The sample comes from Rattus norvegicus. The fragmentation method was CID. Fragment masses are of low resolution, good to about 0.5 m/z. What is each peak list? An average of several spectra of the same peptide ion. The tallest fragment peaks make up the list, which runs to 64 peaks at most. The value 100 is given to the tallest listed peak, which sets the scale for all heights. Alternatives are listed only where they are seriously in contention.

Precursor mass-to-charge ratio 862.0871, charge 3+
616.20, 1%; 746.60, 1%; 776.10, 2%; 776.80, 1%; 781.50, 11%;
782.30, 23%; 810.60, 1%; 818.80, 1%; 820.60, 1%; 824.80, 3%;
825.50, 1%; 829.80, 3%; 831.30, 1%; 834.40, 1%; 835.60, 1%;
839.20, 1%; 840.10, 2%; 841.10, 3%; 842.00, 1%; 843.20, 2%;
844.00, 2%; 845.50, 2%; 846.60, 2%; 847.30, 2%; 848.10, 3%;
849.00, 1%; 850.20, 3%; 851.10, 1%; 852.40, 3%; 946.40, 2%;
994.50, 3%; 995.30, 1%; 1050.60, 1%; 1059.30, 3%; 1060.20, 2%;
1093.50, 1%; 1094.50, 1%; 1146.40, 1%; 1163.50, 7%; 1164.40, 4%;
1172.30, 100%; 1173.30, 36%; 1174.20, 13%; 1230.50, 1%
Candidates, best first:
1. LKPEEAEEWEIHFTGHQTQFK [fairly high]
Modifications: none | Elemental formula: C118H170N30O36 | Theoretical neutral mass: 2583.2394 Da | Backbone bonds with an ion: 5 of 20 | Order not fixed by the main ion series: L1-K2, P3-E4, A6-E8, W9-T14, G15-K21
Fragment ions: 845.50 y7; 829.80 y13++; 994.50 y16++; 1059.30 y17++; 1172.30 y19++